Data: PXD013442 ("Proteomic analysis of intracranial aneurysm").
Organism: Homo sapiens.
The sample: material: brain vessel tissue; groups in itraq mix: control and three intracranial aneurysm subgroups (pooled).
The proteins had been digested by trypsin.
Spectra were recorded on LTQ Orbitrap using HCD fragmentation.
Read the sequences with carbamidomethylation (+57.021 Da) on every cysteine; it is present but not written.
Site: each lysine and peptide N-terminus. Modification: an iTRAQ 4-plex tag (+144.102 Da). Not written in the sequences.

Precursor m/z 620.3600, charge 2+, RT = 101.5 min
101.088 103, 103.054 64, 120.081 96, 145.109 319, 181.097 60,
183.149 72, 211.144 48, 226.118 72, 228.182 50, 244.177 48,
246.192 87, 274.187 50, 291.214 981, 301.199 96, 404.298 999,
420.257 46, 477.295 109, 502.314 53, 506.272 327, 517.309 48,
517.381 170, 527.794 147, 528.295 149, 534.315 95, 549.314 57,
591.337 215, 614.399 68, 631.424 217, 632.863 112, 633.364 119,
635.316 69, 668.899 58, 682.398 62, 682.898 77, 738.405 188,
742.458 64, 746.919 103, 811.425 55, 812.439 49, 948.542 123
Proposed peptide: FPLFGGWK - 0.99
Modifications: only the fixed ones; Elemental formula: C58[13C]6H90N12[15N]2O11; Error: -0.1 ppm; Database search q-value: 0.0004; Protein: Dolichyl-diphosphooligosaccharide--protein glycosyltransferase subunit 1 (RPN1, P04843); Location: 320-327; Protein's organism: Homo sapiens; Precursor neutral mass: 1238.705 Da; Order not fixed by the main ion series: P2-L3
Peak labels:
101.088 103 (?), 103.054 64 (?), 120.081 96 (immonium F), 145.109 319 (cleaved tag), 181.097 60 (?),
183.149 72 (?), 211.144 48 (?), 226.118 72 (?), 228.182 50 (?), 244.177 48 (?),
246.192 87 (?), 274.187 50 (y(1)-NH3), 291.214 981 (y(1)), 301.199 96 (?), 404.298 999 (?),
420.257 46 (?), 477.295 109 (y(2)), 502.314 53 (b(3)), 506.272 327 (?), 517.309 48 (?),
517.381 170 (?), 527.794 147 (?), 528.295 149 (?), 534.315 95 (y(3)), 549.314 57 (?),
591.337 215 (y(4)), 614.399 68 (?), 631.424 217 (?), 632.863 112 (?), 633.364 119 (?),
635.316 69 (?), 668.899 58 (?), 682.398 62 (?), 682.898 77 (?), 738.405 188 (y(5)),
742.458 64 (?), 746.919 103 (?), 811.425 55 (?), 812.439 49 (?), 948.542 123 (y(7))